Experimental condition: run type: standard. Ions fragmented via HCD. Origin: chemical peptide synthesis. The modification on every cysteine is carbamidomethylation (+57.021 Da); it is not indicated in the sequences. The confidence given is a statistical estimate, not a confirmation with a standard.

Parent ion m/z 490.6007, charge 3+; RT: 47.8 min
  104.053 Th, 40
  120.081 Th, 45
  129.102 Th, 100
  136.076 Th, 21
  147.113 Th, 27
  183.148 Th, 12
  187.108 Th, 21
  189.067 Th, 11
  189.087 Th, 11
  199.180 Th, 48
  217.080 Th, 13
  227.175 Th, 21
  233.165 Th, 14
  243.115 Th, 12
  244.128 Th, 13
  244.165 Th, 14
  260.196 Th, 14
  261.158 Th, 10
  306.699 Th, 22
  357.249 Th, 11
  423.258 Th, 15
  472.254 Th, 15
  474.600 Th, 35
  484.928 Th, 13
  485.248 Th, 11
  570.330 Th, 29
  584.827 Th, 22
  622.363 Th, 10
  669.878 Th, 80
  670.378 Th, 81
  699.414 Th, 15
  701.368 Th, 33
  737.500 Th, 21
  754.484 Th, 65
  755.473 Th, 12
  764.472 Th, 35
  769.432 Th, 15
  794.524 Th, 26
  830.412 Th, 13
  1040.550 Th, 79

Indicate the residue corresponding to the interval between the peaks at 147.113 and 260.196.
Spacing 113.083 -> leucine or isoleucine (L/I), residue mass 113.084.

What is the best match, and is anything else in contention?
#1 MGLKPIEMFYLK: confident, 99%

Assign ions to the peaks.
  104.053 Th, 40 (immonium M)
  120.081 Th, 45 (immonium F)
  129.102 Th, 100 (y1-18)
  136.076 Th, 21 (immonium Y)
  147.113 Th, 27 (y1)
  183.148 Th, 12 (?)
  187.108 Th, 21 (?)
  189.067 Th, 11 (b2)
  189.087 Th, 11 (?)
  199.180 Th, 48 (?)
  217.080 Th, 13 (?)
  227.175 Th, 21 (?)
  233.165 Th, 14 (?)
  243.115 Th, 12 (?)
  244.128 Th, 13 (?)
  244.165 Th, 14 (?)
  260.196 Th, 14 (y2)
  261.158 Th, 10 (?)
  306.699 Th, 22 (?)
  357.249 Th, 11 (?)
  423.258 Th, 15 (y3)
  472.254 Th, 15 (y7^2+)
  474.600 Th, 35 (?)
  484.928 Th, 13 (precursor-17^3+)
  485.248 Th, 11 (?)
  570.330 Th, 29 (y4)
  584.827 Th, 22 (y9^2+)
  622.363 Th, 10 (?)
  669.878 Th, 80 (y11^2+)
  670.378 Th, 81 (y11^2+ M+1)
  699.414 Th, 15 (?)
  701.368 Th, 33 (y5)
  737.500 Th, 21 (?)
  754.484 Th, 65 (?)
  755.473 Th, 12 (?)
  764.472 Th, 35 (?)
  769.432 Th, 15 (b7)
  794.524 Th, 26 (?)
  830.412 Th, 13 (y6)
  1040.550 Th, 79 (y8)

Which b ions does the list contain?
b2 and b7.

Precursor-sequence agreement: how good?
The error is -1.3 ppm, given a calculated m/z of 490.6013.